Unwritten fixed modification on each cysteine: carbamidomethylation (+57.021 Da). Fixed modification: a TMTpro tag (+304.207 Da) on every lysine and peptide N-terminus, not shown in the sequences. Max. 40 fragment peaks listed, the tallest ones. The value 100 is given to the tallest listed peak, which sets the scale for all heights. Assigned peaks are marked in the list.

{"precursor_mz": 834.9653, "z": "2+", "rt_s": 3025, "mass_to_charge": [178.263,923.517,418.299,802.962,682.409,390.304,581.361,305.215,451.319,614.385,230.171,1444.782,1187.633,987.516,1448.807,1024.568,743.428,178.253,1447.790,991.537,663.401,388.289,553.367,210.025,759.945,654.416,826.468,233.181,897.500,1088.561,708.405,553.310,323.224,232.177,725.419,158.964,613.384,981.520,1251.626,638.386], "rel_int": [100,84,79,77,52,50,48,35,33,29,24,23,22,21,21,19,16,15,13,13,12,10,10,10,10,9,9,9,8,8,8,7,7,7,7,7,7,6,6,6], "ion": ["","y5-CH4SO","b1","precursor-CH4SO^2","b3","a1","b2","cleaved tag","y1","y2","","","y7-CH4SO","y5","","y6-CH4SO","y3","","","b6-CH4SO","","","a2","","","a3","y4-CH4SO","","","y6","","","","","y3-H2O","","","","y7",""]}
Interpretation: IYTPM(ox)EYK
Conf.: 0.99
PTMs: oxidation on M5
Chemical formula: C65[13C]14H123N11[15N]4O21S
Share of listed intensity explained: 67%
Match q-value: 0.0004
Protein match: Isocitrate dehydrogenase [NAD] subunit, mitochondrial (Idh3b, Q91VA7)
Protein positions: 114-121
Species: Mus musculus
Order taken from the database: P4-M5

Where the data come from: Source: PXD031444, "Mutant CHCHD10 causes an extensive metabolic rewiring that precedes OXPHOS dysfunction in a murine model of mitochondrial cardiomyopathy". Material from Mus musculus was analysed. Experimental condition: material: heart. Digested with trypsin. Instrument: Orbitrap Fusion Lumos (fragmentation by HCD).